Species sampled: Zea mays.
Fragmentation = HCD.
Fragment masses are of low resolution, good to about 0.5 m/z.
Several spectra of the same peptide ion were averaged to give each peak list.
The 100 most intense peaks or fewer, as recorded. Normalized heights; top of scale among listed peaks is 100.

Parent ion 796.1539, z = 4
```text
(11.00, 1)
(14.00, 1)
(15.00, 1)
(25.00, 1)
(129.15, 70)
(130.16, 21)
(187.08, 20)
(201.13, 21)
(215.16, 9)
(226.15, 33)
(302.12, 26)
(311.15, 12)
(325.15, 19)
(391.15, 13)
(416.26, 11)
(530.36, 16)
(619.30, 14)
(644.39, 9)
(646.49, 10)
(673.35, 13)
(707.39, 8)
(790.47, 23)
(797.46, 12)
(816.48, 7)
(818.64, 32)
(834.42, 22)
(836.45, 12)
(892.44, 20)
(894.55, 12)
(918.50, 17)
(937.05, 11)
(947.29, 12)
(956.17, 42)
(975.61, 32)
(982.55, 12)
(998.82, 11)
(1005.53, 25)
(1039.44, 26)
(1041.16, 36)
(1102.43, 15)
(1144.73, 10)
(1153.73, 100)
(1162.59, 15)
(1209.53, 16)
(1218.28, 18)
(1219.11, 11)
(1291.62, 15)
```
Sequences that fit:
1. GLSVDFKEPQVAEFDDLEEDKFLNAVVK: high, 90%
Modifications: none | Elemental formula: C144H221N33O48 | Explained intensity: 51% | Cleavages seen: 12 of 27 | Order not fixed by the main ion series: G1-S3, V4-F6, P9-Q10, V11-A12, E13-L17, E19-D20, F22-L23, A25-K28
Labelled peaks:
129.15 → y1-18
416.26 → y4
530.36 → y5
619.30 → b6
646.49 → y11^2+
790.47 → y7
918.50 → y8
956.17 → y16^2+
975.61 → y25^3+
982.55 → y17-18^2+
1041.16 → y18^2+
1144.73 → y20-18^2+ or y10-18
1153.73 → y20^2+
1162.59 → y10
1209.53 → y21-17^2+ or y21-18^2+
1218.28 → y21^2+
1291.62 → y11